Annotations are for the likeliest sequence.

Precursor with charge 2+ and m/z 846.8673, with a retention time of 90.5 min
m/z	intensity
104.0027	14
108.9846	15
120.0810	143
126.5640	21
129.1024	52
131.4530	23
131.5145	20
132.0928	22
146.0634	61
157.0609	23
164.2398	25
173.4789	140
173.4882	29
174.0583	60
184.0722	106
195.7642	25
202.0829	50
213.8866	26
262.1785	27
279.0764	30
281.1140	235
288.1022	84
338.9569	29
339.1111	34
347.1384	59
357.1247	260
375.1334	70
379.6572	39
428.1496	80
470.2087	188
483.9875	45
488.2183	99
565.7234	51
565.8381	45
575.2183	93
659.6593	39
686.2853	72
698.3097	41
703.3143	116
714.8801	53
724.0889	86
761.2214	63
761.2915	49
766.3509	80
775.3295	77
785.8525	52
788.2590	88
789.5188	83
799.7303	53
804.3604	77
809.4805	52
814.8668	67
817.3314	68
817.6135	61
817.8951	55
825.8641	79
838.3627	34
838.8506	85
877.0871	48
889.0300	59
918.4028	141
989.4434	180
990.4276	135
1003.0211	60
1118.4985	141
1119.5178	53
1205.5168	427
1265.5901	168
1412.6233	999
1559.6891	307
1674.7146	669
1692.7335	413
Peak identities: 281.1140 -> y2; 428.1496 -> y3; 575.2183 -> y4; 703.3143 -> y5; 804.3604 -> y6; 918.4028 -> y7; 989.4434 -> y8; 1205.5168 -> y10; 174.0583 -> b1; 288.1022 -> b2; 375.1334 -> b3; 488.2183 -> b4; 775.3295 -> b7; 990.4276 -> b9; 1265.5901 -> b11; 1412.6233 -> b12; 1559.6891 -> b13; 357.1247 -> b3-H2O; 470.2087 -> b4-H2O; 686.2853 -> b6-H2O; 146.0634 -> a1; 347.1384 -> a3; 814.8668 -> prec-CH4SO^2+; 1692.7335 -> prec; 184.0722 -> NS-H2O internal; 202.0829 -> NS internal; 120.0810 -> Imm-F
Peptide call: (+42.01)-MNSLSEANTKFM(+15.99)FD 99%
Mods: acetylation on the N-terminus and oxidation on M12
Calculated monoisotopic mass: 1691.7171 Da
Precursor mass error: +1.7 ppm
Cleavages seen: 12 of 13
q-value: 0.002

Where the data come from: Sample source (organism): Homo sapiens. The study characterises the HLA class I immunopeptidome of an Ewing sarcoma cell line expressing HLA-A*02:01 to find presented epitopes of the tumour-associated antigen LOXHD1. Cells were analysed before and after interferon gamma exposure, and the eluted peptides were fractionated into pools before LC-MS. Recorded for this sample: run type: fraction series; strain: SK-N-MC expressing HLA-A*02:01; material: cells; health: Ewing sarcoma; treatment: untreated; extract: HLA class I peptides (bb7.2 immunoprecipitation); fraction: 9. Peptides analyzed as is, no protease digest. The spectra were recorded on Orbitrap Fusion.